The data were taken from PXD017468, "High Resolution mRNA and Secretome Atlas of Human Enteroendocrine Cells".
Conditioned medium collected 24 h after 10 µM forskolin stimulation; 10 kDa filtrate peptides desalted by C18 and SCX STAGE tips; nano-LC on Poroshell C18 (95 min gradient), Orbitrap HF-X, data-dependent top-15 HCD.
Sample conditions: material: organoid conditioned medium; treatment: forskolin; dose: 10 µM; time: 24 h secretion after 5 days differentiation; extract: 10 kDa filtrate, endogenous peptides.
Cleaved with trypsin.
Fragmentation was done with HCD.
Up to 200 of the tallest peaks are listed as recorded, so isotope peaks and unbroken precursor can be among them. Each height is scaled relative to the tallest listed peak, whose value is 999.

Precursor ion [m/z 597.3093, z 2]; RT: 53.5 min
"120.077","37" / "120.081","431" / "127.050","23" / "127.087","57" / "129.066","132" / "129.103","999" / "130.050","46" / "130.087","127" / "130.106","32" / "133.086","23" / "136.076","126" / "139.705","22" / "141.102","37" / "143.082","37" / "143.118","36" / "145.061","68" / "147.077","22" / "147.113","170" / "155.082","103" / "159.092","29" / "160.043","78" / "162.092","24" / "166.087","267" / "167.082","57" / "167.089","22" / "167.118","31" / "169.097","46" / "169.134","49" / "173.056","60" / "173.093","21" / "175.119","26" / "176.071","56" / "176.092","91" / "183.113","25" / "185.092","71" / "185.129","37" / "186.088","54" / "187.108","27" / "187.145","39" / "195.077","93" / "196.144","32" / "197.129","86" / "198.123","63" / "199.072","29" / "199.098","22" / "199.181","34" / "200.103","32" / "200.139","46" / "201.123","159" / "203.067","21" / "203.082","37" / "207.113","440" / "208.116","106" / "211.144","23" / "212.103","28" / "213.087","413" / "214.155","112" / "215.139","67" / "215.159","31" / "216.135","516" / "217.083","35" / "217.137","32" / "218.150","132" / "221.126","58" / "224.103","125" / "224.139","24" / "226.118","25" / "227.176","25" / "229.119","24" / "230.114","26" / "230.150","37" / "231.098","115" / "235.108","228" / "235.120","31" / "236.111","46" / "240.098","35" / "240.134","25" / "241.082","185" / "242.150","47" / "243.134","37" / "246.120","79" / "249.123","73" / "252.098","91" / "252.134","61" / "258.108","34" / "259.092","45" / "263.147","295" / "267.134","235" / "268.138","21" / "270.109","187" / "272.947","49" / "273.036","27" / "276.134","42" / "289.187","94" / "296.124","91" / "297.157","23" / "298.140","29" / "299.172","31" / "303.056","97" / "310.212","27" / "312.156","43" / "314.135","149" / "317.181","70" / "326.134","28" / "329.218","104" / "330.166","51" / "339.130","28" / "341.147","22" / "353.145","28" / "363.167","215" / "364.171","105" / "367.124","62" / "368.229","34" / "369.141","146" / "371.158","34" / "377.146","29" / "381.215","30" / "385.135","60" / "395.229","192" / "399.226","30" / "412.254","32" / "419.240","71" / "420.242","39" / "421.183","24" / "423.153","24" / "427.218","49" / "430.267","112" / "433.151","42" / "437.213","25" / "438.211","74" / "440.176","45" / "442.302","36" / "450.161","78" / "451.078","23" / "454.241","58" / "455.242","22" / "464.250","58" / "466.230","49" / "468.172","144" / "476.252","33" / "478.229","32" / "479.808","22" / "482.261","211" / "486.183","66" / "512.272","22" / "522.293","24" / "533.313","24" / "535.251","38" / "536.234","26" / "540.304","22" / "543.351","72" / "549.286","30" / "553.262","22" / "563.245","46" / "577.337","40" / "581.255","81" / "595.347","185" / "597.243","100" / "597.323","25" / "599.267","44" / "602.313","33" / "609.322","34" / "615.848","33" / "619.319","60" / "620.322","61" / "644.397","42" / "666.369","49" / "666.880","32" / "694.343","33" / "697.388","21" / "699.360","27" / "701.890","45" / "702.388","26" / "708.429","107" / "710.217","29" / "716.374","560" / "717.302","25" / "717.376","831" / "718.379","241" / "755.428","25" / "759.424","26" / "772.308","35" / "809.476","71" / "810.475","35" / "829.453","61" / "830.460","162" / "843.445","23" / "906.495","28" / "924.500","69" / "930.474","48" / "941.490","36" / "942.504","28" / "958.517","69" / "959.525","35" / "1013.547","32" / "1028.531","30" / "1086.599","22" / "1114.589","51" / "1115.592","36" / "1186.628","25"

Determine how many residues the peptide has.
11 residues in total.

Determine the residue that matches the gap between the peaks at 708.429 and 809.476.
The match is threonine (T): gap 101.047, residue mass 101.048.

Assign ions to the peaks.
{"120.081": "imm. F", "166.087": "y1", "267.134": "y2", "482.261": "y4", "395.229": "y3", "270.109": "b3", "595.347": "y5", "314.135": "internal PDT", "468.172": "b5-H2O", "430.267": "internal LSKT", "708.429": "y6", "329.218": "internal LSK", "252.098": "b3-H2O", "296.124": "internal PDT-H2O", "581.255": "b6-H2O", "249.123": "y2-H2O", "809.476": "y7", "317.181": "internal SKT", "924.500": "y8", "145.061": "a2", "486.183": "b5", "367.124": "b4-H2O", "385.135": "b4", "173.056": "b2", "464.250": "y4-H2O", "454.241": "y8-NH3++", "330.166": "internal DTL", "427.218": "internal PDTL", "599.267": "b6", "312.156": "internal DTL-H2O", "577.337": "y5-H2O", "442.302": "internal LLSK", "810.475": "y7 M+1", "371.158": "internal GPDT", "694.343": "b7-H2O", "299.172": "internal SKT-H2O", "1028.531": "b10", "906.495": "y8-H2O", "167.089": "y1 M+1", "540.304": "internal PDTLL", "268.138": "y2 M+1"}

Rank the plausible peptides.
1. DGPDTLLSKTF: 99%